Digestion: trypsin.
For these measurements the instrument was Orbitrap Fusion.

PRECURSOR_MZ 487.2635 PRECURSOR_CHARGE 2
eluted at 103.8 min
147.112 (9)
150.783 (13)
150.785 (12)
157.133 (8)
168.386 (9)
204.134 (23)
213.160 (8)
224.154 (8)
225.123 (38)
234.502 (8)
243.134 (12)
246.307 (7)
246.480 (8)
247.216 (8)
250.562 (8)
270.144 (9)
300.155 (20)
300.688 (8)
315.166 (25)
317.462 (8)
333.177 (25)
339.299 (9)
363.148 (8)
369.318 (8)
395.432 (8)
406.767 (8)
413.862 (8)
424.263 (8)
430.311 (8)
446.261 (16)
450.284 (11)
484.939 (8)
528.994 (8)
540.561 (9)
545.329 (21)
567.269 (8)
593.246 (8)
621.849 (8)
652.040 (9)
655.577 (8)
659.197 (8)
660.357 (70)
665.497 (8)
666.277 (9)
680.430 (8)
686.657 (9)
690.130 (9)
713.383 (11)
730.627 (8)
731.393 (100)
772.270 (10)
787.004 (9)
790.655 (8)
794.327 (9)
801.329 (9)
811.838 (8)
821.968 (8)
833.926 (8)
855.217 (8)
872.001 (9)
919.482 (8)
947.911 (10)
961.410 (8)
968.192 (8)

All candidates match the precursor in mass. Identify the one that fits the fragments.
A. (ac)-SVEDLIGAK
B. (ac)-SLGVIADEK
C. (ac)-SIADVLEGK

Answer: C
The counts of b and y ions that match are 1 for A, 4 for B and 8 for C.

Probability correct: 99%
Fragment matches: 731.393 [y7], 660.357 [y6], 225.123 [b2-H2O], 315.166 [y3-H2O], 333.177 [y3], 204.134 [y2], 545.329 [y5], 300.155 [internal IAD], 446.261 [y4], 243.134 [b2], 713.383 [y7-H2O], 147.112 [y1], 213.160 [internal VL]